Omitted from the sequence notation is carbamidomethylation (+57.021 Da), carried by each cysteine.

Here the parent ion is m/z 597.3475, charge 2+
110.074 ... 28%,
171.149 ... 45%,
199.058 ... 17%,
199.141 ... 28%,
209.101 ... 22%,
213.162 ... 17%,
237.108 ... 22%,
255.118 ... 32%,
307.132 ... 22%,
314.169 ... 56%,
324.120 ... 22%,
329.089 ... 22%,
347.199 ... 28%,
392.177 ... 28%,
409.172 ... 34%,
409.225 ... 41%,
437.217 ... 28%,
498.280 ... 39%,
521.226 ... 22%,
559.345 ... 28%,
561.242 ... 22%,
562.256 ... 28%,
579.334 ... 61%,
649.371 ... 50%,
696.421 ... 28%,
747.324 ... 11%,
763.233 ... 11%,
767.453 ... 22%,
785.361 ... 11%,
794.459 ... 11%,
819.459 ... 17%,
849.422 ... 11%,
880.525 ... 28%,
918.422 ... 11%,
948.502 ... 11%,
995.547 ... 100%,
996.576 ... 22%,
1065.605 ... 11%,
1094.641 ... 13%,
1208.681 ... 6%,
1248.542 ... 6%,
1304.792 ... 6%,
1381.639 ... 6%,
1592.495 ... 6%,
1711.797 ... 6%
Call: VVDLAHIVAEK
Probability: 0.99
PTMs: none
Elemental formula: C54H92N14O16
Mass error: -0.9 ppm
Explained intensity: 40%
Cleavages seen: 6 of 10
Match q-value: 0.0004
Observed mass: 1192.680 Da
Fragment matches:
110.074 ... 28% imm(H),
171.149 ... 45% a2,
199.058 ... 17% ?,
199.141 ... 28% b2,
209.101 ... 22% ?,
213.162 ... 17% ?,
237.108 ... 22% ?,
255.118 ... 32% ?,
307.132 ... 22% ?,
314.169 ... 56% b3,
324.120 ... 22% ?,
329.089 ... 22% ?,
347.199 ... 28% y3,
392.177 ... 28% ?,
409.172 ... 34% ?,
409.225 ... 41% ?,
437.217 ... 28% int. DLAH,
498.280 ... 39% y9++,
521.226 ... 22% ?,
559.345 ... 28% y5,
561.242 ... 22% ?,
562.256 ... 28% ?,
579.334 ... 61% ?,
649.371 ... 50% ?,
696.421 ... 28% ?,
747.324 ... 11% ?,
763.233 ... 11% ?,
767.453 ... 22% y7,
785.361 ... 11% ?,
794.459 ... 11% ?,
819.459 ... 17% ?,
849.422 ... 11% ?,
880.525 ... 28% y8,
918.422 ... 11% ?,
948.502 ... 11% ?,
995.547 ... 100% y9,
996.576 ... 22% ?,
1065.605 ... 11% ?,
1094.641 ... 13% y10,
1208.681 ... 6% ?,
1248.542 ... 6% ?,
1304.792 ... 6% ?,
1381.639 ... 6% ?,
1592.495 ... 6% ?,
1711.797 ... 6% ?

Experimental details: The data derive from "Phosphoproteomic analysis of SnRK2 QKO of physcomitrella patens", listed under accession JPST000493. Sample conditions: organism: Physcomitrella patens. Digestion of the proteins employed trypsin. The mass spectrometer was TripleTOF 5600.